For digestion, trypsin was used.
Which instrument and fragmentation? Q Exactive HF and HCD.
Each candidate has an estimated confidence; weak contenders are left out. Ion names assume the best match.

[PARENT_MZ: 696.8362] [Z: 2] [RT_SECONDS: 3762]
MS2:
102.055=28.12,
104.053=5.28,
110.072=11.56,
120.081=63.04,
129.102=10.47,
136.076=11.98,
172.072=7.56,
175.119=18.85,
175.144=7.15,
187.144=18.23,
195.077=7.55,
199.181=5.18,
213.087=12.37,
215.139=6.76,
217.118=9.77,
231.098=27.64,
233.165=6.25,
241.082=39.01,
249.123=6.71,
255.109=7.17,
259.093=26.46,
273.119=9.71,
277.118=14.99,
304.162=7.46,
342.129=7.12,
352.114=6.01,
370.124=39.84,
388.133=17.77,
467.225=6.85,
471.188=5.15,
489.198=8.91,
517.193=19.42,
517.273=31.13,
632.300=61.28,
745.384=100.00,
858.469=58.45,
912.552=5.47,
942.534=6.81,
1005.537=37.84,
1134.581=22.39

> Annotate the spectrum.
175.119 [y1+], 304.162 [y2+], 517.273 [y4+], 632.300 [y5+], 745.384 [y6+], 858.469 [y7+], 1005.537 [y8+], 1134.581 [y9+], 259.093 [b2+], 388.133 [b3+], 241.082 [b2-H2O+], 370.124 [b3-H2O+], 517.193 [b4-H2O+], 102.055 [a1+], 231.098 [a2+], 249.123 [int. EF-CO], 277.118 [int. EF], 120.081 [F immonium]

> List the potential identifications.
EEEFLLDNVER [confident, 99%]

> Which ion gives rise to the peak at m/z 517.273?
It is y4+ at m/z 517.273: the last 4 residues (NVER), charge 1+.